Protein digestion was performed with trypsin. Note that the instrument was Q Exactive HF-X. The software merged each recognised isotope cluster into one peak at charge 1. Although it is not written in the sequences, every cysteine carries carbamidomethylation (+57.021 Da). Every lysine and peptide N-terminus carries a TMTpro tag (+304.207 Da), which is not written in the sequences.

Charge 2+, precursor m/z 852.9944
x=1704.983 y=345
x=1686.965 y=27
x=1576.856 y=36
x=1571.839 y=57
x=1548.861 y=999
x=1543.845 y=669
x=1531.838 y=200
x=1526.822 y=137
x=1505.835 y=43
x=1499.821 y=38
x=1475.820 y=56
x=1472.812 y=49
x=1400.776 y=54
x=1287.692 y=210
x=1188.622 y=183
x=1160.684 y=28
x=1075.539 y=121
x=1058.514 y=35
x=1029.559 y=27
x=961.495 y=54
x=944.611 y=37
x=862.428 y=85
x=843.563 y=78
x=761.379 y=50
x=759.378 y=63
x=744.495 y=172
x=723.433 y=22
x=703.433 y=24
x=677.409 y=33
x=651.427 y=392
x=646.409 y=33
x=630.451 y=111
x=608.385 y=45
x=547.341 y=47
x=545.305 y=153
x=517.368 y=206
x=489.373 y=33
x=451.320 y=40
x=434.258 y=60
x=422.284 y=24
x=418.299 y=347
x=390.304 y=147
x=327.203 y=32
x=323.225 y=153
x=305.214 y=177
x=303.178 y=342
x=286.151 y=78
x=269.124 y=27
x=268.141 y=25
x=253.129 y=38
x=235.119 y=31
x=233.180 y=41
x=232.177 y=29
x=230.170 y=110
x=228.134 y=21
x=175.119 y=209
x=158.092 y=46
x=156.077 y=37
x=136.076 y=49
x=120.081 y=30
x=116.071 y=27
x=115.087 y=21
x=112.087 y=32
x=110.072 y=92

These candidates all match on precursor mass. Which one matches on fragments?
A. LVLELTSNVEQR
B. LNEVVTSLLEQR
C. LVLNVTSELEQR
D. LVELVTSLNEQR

Select C (LVLNVTSELEQR).

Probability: 0.99
Fragment assignments:
112.087 Imm-R-NH3
158.092 y1-NH3+
175.119 y1+
286.151 y2-NH3+
303.178 y2+
305.214 cleaved tag
327.203 int(VLN)
390.304 a1+
418.299 b1+
489.373 a2+
517.368 b2+
545.305 y4+
630.451 b3+
744.495 b4+
761.379 y6+
843.563 b5+
862.428 y7+
944.611 b6+
961.495 y8+
1058.514 y9-NH3+
1075.539 y9+
1160.684 b8+
1188.622 y10+
1287.692 y11+
1704.983 prec+